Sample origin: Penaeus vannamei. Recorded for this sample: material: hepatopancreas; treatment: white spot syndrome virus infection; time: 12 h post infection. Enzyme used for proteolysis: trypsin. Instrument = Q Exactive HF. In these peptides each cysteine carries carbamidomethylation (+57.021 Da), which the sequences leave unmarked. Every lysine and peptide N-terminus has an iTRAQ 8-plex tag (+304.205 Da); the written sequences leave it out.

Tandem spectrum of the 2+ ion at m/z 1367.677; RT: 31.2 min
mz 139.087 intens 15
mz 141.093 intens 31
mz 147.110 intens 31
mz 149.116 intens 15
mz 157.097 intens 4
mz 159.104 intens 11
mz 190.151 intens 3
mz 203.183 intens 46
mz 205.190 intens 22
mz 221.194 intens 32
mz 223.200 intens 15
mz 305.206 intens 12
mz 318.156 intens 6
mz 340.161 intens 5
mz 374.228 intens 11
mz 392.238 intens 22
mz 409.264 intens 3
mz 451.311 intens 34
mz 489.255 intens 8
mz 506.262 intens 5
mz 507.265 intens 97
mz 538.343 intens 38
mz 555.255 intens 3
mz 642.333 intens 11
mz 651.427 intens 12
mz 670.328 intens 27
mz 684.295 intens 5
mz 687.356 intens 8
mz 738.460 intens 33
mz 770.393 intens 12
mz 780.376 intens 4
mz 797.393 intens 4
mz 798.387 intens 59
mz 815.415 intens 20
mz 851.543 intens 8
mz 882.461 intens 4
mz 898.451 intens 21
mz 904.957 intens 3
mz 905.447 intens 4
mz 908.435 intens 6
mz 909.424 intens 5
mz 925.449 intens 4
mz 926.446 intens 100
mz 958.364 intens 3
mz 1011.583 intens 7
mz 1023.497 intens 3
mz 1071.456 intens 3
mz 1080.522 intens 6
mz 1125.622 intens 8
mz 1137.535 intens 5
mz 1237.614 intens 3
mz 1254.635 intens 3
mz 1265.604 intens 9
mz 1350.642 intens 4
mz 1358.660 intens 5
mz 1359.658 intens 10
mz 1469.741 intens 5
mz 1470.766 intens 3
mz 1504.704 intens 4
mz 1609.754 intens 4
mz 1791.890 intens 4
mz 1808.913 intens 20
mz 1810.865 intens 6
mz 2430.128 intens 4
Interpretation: SDYQQPGGQTNENCISLSK (confident)
Theoretical neutral mass: 2733.3489 Da
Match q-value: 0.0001
Peptide ends: one end was not made by the enzyme
Stretches of unproven order: T10-N11
Fragment ions: internal QPGG = 340.161, b1 = 392.238, y1 = 451.311, b2-H2O = 489.255, b2 = 507.265, y2 = 538.343, a3 = 642.333, y3 = 651.427, b3 = 670.328, y4 = 738.460, a4 = 770.393, b4-H2O = 780.376, b4 = 798.387, y5 = 851.543, a5 = 898.451, y14^2+ = 904.957, b5-H2O = 908.435, b5-NH3 = 909.424, b5 = 926.446, y6 = 1011.583, b6 = 1023.497, b7 = 1080.522, y7 = 1125.622, b8 = 1137.535, y8-NH3 = 1237.614, y8 = 1254.635, b9 = 1265.604, precursor-H2O^2+ = 1358.660, y10 = 1469.741, b12 = 1609.754, y14-NH3 = 1791.890, y14 = 1808.913